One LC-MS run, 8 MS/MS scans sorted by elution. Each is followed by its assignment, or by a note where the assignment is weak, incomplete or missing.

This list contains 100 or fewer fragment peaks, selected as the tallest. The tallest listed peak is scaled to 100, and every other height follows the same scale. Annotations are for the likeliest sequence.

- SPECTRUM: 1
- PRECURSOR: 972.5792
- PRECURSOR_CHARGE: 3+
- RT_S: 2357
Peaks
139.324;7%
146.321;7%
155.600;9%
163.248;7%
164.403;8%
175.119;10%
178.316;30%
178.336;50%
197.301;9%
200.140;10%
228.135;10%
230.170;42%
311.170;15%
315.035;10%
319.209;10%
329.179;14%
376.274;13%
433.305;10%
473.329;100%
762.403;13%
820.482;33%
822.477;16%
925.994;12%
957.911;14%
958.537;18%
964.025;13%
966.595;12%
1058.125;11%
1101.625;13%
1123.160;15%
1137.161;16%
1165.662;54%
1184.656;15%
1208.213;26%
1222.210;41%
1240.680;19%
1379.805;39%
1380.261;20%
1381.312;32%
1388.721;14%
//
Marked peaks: 376.274 (y1 +K(tmt)), 473.329 (y2 +P), 925.994 (y17++), 1058.125 (b16++), 1101.625 (b17++ +S), 1137.161 (b18++ +A), 1165.662 (b19++ +G), 1222.210 (b20++ +L), 966.595 (p-H2O+++), 329.179 (internal SAGL), 230.170 (whole tag)
Best candidate: K(tmt)K(tmt)PRPPPALGPEETSASAGLPK(tmt)
Posterior probability: 40%
Alternative assignments: (tmt)-KK(tmt)PRPPPALGPEETSASAGLPK(tmt) (35%)

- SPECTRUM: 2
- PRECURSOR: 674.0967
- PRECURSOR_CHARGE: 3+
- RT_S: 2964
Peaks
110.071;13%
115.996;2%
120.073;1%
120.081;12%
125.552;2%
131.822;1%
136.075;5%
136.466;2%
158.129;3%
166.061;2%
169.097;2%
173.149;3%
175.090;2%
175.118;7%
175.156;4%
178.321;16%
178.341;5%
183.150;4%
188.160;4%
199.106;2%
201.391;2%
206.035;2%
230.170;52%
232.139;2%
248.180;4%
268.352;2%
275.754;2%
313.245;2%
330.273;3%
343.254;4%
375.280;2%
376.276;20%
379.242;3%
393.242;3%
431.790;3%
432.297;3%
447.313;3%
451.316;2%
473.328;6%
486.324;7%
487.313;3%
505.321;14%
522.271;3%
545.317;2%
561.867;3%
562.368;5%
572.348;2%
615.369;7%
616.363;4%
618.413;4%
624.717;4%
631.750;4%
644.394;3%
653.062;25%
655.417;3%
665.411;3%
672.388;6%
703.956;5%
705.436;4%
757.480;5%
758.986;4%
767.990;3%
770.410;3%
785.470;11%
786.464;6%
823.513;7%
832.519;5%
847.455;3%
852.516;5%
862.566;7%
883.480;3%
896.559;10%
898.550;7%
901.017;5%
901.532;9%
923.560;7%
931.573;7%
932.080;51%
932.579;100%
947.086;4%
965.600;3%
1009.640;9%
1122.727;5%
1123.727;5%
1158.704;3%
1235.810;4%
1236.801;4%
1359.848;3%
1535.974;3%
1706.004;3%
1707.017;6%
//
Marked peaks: 376.276 (y1 +K(tmt)), 505.321 (y2 +E), 862.566 (y3 +K(tmt)), 431.790 (y3++), 1009.640 (y4 +F), 1122.727 (y5 +L), 561.867 (y5++), 1235.810 (y6 +I), 618.413 (y6++), 767.990 (y9++ +EGI), 486.324 (b3 +GAK(tmt)), 615.369 (b4 +E), 672.388 (b5 +G), 785.470 (b6 +I), 393.242 (b6++), 898.550 (b7 +I), 1158.704 (b9 +LF), 487.313 (y2-H2O), 758.986 (y9-H2O++), 644.394 (a5), 757.480 (a6), 120.081 (Imm-F), 230.170 (whole tag), 1123.727 (y5 iso1)
Best candidate: GAK(tmt)EGIILFK(tmt)EK(tmt)
Posterior probability: 99%
Bond coverage: 9 of 11 | Species: Homo sapiens

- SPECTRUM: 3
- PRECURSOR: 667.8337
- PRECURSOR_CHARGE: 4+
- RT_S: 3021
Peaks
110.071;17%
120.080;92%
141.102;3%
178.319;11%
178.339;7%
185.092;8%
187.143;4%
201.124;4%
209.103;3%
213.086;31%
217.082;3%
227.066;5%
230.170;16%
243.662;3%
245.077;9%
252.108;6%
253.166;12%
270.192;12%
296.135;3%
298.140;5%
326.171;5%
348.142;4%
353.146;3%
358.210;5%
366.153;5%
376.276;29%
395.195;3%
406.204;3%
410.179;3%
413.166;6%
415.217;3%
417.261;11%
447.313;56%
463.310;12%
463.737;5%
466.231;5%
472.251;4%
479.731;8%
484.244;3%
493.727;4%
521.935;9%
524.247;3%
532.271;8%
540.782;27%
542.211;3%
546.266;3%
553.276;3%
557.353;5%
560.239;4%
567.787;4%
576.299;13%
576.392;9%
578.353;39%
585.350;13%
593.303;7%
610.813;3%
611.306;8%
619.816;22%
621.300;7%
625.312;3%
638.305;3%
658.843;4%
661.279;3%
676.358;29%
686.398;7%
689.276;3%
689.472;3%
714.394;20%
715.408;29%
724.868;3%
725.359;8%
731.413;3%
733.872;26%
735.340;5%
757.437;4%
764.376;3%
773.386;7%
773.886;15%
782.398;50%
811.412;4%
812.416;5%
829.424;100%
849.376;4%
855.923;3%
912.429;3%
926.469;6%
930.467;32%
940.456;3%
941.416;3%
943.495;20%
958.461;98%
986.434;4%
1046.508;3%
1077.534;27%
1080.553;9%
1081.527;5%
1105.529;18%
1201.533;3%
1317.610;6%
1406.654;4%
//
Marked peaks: 376.276 (y1 +K(tmt)), 447.313 (y2 +A), 578.353 (y3 +M), 715.408 (y4 +H), 358.210 (y4++), 943.495 (y6 +NN), 472.251 (y6++), 1080.553 (y7 +H), 540.782 (y7++), 576.299 (y8++ +A), 619.816 (y9++ +S), 676.358 (y10++ +L), 733.872 (y11++ +D), 782.398 (y12++ +P), 521.935 (y12+++), 270.192 (b2 +LR), 417.261 (b3 +F), 585.350 (b5 +PA), 714.394 (b6 +E), 829.424 (b7 +D), 415.217 (b7++), 958.461 (b8 +E), 479.731 (b8++), 1105.529 (b9 +F), 1317.610 (b11 +PD), 926.469 (y6-NH3), 463.737 (y6-NH3++), 532.271 (y7-NH3++), 567.787 (y8-NH3++), 610.813 (y9-H2O++), 611.306 (y9-NH3++), 724.868 (y11-H2O++), 725.359 (y11-NH3++), 773.386 (y12-H2O++), 773.886 (y12-NH3++), 253.166 (b2-NH3), 811.412 (b7-H2O), 406.204 (b7-H2O++), 940.456 (b8-H2O), 557.353 (a5), 686.398 (a6), 930.467 (a8), 1077.534 (a9), 185.092 (internal PD-CO), 201.124 (internal LS), 209.103 (internal AH), 213.086 (internal PD), 217.082 (internal ED-CO), 227.066 (internal ED-H2O), 245.077 (internal ED), 252.108 (internal HN), 296.135 (internal SAH), 298.140 (internal PAE), 326.171 (internal PDL), 366.153 (internal HNN), 410.179 (internal SAHN), 413.166 (internal PAED), 484.244 (internal PDLSA), 542.211 (internal PAEDE), 621.300 (internal PDLSAH), 689.276 (internal PAEDEF), 110.071 (Imm-H), 120.080 (Imm-F), 230.170 (whole tag)
Best candidate: LRFPAEDEFPDLSAHNNHMAK(tmt)
Posterior probability: 99%
Bond coverage: 17 of 20 | Species: Homo sapiens

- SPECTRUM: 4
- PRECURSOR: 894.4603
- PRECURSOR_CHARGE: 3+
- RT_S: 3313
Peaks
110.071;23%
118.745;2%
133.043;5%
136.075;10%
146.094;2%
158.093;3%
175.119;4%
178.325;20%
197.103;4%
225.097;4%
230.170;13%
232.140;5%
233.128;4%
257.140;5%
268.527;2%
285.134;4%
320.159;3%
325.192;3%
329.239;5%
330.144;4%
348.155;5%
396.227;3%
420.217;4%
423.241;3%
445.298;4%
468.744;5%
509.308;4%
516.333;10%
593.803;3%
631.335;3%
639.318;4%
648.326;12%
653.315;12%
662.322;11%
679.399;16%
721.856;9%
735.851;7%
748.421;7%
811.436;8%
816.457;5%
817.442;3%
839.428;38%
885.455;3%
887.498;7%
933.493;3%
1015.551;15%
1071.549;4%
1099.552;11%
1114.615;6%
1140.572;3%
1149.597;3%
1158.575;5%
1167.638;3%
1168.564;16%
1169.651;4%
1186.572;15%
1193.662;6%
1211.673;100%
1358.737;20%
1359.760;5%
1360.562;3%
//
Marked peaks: 175.119 (y1 +R), 232.140 (y2 +G), 816.457 (y7), 887.498 (y8 +A), 1015.551 (y10 +GA), 1114.615 (y11 +V), 1211.673 (y12 +P), 1358.737 (y13 +F), 445.298 (b2 +(tmt)-KS), 516.333 (b3 +A), 679.399 (b4 +Y), 839.428 (b5 +C(cam)), 420.217 (b5++), 468.744 (b6++ +P), 1099.552 (b7 +Y), 1186.572 (b8 +S), 662.322 (b9++ +H), 735.851 (b10++ +F), 158.093 (y1-NH3), 1193.662 (y12-H2O), 1168.564 (b8-H2O), 653.315 (b9-H2O++), 811.436 (a5), 1071.549 (a7), 1158.575 (a8), 197.103 (internal SH-CO), 225.097 (internal SH), 257.140 (internal HF-CO), 285.134 (internal HF), 330.144 (internal PYS-H2O), 348.155 (internal PYS), 509.308 (internal PVGAAL), 110.071 (Imm-H), 133.043 (Imm-C(cam)), 136.075 (Imm-Y), 230.170 (whole tag)
Best candidate: (tmt)-KSAYC(cam)PYSHFPVGAALLTQEGR
Posterior probability: 75%
Alternative assignments: K(tmt)SAYC(cam)PYSHFPVGAALLTQEGR (25%)
Species: Homo sapiens

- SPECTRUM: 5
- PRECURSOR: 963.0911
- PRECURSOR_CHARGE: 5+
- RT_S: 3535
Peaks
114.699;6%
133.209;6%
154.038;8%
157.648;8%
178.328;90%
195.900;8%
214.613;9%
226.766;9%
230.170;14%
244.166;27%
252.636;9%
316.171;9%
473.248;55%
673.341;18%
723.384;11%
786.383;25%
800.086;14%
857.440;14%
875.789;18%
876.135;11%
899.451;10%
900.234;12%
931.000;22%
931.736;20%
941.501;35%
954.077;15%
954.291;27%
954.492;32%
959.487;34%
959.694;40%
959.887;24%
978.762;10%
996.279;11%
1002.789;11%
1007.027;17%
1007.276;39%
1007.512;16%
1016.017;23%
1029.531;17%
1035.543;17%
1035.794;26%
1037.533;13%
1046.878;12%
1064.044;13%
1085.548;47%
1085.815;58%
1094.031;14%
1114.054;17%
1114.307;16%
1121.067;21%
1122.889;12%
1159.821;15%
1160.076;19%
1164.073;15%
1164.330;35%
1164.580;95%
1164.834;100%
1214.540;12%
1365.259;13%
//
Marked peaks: 473.248 (y5), 786.383 (y8 +PSE), 723.384 (y12++), 1016.017 (y17++), 1121.067 (y19++ +PL), 875.789 (y22+++ +VER), 1037.533 (y27+++), 673.341 (b4), 1214.540 (b9), 857.440 (b19+++), 1064.044 (y18-NH3++), 959.487 (p-NH3^5), 230.170 (whole tag), 959.694 (p-NH3^5 iso1), 959.887 (p-NH3^5 iso2)
Best candidate: (tmt)-EAENPEGEEK(tmt)EAATLEVERPLPMEVEK(tmt)NSTPSEPGSGR via the M+1 peak
Posterior probability: 60%

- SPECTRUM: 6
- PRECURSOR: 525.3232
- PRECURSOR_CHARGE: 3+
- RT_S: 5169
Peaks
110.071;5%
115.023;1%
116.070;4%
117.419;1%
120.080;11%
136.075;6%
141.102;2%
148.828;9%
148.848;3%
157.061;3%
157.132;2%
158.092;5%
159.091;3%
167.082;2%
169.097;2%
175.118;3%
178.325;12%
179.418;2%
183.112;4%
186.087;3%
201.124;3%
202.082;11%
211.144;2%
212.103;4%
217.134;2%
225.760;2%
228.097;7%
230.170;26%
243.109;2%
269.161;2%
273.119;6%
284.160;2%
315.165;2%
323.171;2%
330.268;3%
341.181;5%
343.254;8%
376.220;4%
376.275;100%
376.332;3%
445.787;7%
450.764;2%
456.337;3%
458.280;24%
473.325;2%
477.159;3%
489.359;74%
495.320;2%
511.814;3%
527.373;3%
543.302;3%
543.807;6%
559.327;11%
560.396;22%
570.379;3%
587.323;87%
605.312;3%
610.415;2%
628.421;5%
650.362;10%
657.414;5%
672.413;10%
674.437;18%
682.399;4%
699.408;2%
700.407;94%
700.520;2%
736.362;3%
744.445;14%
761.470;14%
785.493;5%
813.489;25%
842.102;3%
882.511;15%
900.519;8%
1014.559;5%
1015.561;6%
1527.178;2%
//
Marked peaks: 376.275 (y1 +K(tmt)), 489.359 (y2 +L), 560.396 (y3 +A), 674.437 (y4 +N), 761.470 (y5 +S), 343.254 (b1 +(tmt)-I), 458.280 (b2 +N(deam)), 587.323 (b3 +E), 700.407 (b4 +I), 813.489 (b5 +L), 900.519 (b6 +S), 1014.559 (b7 +N), 657.414 (y4-NH3), 744.445 (y5-NH3), 682.399 (b4-H2O), 882.511 (b6-H2O), 559.327 (a3), 672.413 (a4), 785.493 (a5), 158.092 (internal NA-CO), 183.112 (internal LS-H2O), 186.087 (internal NA), 201.124 (internal LS), 202.082 (internal SN), 273.119 (internal SNA), 315.165 (internal LSN), 230.170 (whole tag), 1015.561 (b7 iso1)
Best candidate: (tmt)-IN(deam)EILSNALK(tmt)
Posterior probability: 99%
Bond coverage: 9 of 9 | Species: Homo sapiens

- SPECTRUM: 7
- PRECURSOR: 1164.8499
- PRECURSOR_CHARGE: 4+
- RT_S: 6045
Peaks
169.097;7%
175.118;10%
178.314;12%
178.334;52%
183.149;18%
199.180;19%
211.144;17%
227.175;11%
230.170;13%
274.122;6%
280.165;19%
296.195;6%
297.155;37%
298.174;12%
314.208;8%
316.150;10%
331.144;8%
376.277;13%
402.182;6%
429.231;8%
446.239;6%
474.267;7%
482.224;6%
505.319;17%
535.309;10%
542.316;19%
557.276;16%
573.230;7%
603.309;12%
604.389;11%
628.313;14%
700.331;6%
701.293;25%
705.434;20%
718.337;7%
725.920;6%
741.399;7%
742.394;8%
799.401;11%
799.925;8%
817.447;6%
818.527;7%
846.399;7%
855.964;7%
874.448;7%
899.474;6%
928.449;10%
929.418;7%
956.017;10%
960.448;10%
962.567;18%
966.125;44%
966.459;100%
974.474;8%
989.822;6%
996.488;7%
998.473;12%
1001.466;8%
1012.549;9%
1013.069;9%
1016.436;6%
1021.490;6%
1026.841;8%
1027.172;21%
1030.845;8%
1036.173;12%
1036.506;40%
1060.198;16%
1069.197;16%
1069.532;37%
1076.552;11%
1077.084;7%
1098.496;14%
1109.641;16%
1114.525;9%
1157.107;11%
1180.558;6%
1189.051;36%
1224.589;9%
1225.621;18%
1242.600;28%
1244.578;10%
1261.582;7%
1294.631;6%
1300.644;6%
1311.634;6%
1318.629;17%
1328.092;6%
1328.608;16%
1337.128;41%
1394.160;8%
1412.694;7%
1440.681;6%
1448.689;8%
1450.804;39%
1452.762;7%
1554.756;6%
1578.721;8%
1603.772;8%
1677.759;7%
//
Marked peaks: 376.277 (y1 +K(tmt)), 505.319 (y2 +E), 604.389 (y3 +V), 705.434 (y4 +T), 818.527 (y5 +L), 962.567 (y7 +GS), 1109.641 (y8 +F), 1450.804 (y11 +PLM), 725.920 (y11++), 535.309 (b3 +(tmt)-ASF), 817.447 (b6 +PQG), 855.964 (b15++), 899.474 (b16++ +S), 956.017 (b17++ +I), 1012.549 (b18++ +L), 874.448 (b23+++), 1448.689 (b25++ +C(cam)D), 966.125 (b25+++), 998.473 (b26+++ +P), 1036.173 (b27+++ +L), 1069.197 (b28+++ +V), 742.394 (b5-H2O), 296.195 (internal ISI-H2O), 314.208 (internal ISI), 316.150 (internal DIS), 402.182 (internal LQC(cam)), 230.170 (whole tag), 966.459 (b25+++ iso1), 1036.506 (b27+++ iso1), 1069.532 (b28+++ iso1)
Best candidate: (tmt)-ASFPQGPIGGANRDISILQC(cam)HGDC(cam)DPLVPLMFGSLTVEK(tmt) via the M+1 peak
Posterior probability: 50%
Alternative assignments: (tmt)-ASFPQGPIGGANRDISILQ(deam)C(cam)HGDC(cam)DPLVPLMFGSLTVEK(tmt) (35%)
Species: Homo sapiens

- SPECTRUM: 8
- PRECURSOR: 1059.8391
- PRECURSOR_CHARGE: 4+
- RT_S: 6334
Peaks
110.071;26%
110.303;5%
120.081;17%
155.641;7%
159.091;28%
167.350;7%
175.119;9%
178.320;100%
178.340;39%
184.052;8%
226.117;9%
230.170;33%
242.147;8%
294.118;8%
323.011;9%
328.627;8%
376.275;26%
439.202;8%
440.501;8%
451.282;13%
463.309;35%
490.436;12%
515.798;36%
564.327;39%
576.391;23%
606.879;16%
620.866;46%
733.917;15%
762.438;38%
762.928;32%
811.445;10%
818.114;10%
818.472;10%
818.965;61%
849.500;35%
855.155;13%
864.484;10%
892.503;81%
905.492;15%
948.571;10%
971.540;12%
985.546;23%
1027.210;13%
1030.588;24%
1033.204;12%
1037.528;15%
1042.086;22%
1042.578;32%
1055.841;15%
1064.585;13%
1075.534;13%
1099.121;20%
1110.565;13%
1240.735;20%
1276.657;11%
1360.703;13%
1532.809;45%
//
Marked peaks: 376.275 (y1 +K(tmt)), 463.309 (y2 +S), 576.391 (y3 +L), 849.500 (y5 +SW), 948.571 (y6 +V), 1532.809 (y11), 818.114 (y19+++), 451.282 (b5++), 1030.588 (b6 +E), 515.798 (b6++), 564.327 (b7++ +P), 1240.735 (b8 +L), 620.866 (b8++), 733.917 (b10++ +PE), 762.438 (b11++ +G), 818.965 (b12++ +L), 892.503 (b13++ +F), 985.546 (b14++ +W), 1042.086 (b15++ +L), 110.071 (Imm-H), 120.081 (Imm-F), 159.091 (Imm-W), 230.170 (whole tag)
Best candidate: (tmt)-AK(tmt)GGEEPLPEGLFWLLVTGHIPTEEQVSWLSK(tmt) via the M+1 peak
Posterior probability: 99%
Bond coverage: 16 of 31 | Species: Homo sapiens

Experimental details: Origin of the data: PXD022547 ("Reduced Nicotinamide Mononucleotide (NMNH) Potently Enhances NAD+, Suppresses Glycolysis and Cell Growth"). Species sampled: Homo sapiens. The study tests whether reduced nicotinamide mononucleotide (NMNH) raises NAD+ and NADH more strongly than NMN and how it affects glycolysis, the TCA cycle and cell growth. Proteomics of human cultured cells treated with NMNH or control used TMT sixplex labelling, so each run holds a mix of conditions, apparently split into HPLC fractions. Sample conditions: material: cultured cells. The protein sample was treated with trypsin for digestion. Fragmentation by HCD; spectra measured on Orbitrap Fusion Lumos.